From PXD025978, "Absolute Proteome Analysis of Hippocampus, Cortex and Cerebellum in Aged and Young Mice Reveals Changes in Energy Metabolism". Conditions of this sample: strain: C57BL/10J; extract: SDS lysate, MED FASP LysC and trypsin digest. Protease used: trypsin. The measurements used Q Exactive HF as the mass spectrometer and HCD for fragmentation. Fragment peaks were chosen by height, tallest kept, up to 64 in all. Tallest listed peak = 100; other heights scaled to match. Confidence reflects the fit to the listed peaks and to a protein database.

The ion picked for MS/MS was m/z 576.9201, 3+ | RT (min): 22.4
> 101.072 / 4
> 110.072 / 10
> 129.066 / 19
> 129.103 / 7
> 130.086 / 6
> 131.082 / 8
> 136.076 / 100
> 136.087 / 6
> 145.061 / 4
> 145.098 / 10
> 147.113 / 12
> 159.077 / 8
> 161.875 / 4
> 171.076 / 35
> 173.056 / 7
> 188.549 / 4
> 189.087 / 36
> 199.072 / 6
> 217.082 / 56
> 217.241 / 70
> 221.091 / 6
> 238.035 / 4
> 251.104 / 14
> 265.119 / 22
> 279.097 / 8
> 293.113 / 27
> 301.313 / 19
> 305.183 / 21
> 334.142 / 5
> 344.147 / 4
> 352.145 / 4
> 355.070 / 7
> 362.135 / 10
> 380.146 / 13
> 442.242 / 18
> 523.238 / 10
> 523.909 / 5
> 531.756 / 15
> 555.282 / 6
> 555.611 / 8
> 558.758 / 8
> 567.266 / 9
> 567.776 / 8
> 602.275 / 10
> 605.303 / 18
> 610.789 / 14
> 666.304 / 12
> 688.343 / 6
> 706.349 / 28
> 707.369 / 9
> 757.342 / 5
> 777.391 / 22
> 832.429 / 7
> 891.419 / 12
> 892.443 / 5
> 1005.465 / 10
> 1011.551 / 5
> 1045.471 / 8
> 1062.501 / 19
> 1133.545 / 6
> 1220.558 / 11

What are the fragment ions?
147.113 y1 +K, 305.183 y3 +GT, 442.242 y4 +H, 605.303 y5 +Y, 706.349 y6 +T, 777.391 y7 +A, 891.419 y8 +N, 1005.465 y9 +N, 1062.501 y10 +G, 531.756 y10(2+), 1133.545 y11 +A, 567.266 y11(2+), 1220.558 y12 +S, 610.789 y12(2+), 217.082 b2 +TD, 380.146 b3 +Y, 129.103 y1-H2O, 130.086 y1-NH3, 688.343 y6-H2O, 1045.471 y10-NH3, 523.238 y10-NH3(2+), 558.758 y11-NH3(2+), 602.275 y12-NH3(2+), 666.304 y13-H2O(2+), 199.072 b2-H2O, 362.135 b3-H2O, 189.087 a2, 352.145 a3, 101.072 int AG-CO, 129.066 int AG, 131.082 int SA-CO, 159.077 int SA, 251.104 int DY-CO, 265.119 int TY, 279.097 int DY, 293.113 int YE, 110.072 H immonium, 136.076 Y immonium

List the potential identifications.
TDYESAGNNATYHGTK
Posterior probability: 99%

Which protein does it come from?
Catenin delta-2 (Ctnnd2, O35927), residues 1110 to 1125.

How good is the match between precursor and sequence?
We calculate m/z 576.9202, so the error is -0.1 ppm.